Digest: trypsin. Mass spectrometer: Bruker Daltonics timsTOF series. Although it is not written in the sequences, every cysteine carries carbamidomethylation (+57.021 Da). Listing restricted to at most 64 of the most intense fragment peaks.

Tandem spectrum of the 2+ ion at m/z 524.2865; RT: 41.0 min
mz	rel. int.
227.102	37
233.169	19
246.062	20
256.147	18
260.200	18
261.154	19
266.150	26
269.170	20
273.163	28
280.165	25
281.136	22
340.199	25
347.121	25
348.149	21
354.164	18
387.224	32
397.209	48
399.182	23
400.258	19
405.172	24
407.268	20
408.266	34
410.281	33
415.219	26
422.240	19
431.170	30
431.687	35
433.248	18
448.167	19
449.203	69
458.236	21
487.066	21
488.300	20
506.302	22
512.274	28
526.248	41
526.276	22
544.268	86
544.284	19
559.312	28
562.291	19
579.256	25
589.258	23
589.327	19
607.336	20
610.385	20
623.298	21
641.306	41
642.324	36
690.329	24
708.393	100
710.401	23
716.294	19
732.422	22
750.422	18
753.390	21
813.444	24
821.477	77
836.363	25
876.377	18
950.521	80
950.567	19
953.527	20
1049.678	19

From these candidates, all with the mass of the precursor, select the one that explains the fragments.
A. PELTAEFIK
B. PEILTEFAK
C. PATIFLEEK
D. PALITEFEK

Option: A; peptide: PELTAEFIK. How many b and y ions match? 9 for A, 4 for B, 1 for C and 1 for D.

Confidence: 99%
Peak identities: [(227.10, "b2"), (260.20, "y2"), (407.27, "y3"), (415.22, "internal ELTA"), (449.20, "internal TAEF"), (512.27, "b5"), (589.33, "y5-H2O"), (607.34, "y5"), (623.30, "b6-H2O"), (641.31, "b6"), (708.39, "y6"), (821.48, "y7"), (950.52, "y8")]